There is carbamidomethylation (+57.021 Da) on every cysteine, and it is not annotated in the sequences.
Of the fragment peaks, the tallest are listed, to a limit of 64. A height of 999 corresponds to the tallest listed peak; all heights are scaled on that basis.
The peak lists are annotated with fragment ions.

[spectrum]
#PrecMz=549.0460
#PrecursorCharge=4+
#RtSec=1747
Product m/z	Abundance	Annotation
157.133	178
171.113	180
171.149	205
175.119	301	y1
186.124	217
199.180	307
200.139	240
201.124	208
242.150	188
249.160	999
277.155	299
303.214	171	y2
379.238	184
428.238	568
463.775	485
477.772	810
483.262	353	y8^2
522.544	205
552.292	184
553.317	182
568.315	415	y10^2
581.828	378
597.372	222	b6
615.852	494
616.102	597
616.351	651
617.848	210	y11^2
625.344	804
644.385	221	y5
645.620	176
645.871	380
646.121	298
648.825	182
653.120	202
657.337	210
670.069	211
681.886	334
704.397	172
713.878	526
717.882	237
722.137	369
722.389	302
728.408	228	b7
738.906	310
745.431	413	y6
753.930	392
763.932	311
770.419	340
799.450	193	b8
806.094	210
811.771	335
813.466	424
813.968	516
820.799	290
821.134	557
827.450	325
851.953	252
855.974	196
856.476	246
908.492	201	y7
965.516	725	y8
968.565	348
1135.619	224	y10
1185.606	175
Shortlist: {"GAQKVLMACVGIGYTNINKR": 0.99}
Chemical formula: C94H161N29O27S2; Monoisotopic mass: 2192.1558 Da; Share of listed intensity explained: 18%; Organism: Drosophila melanogaster

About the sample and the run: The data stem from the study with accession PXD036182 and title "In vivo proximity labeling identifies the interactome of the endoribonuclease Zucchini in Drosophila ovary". The biological material was derived from Drosophila melanogaster. Protease for the digest: trypsin. Spectra were acquired by HCD fragmentation; the instrument was Orbitrap Eclipse.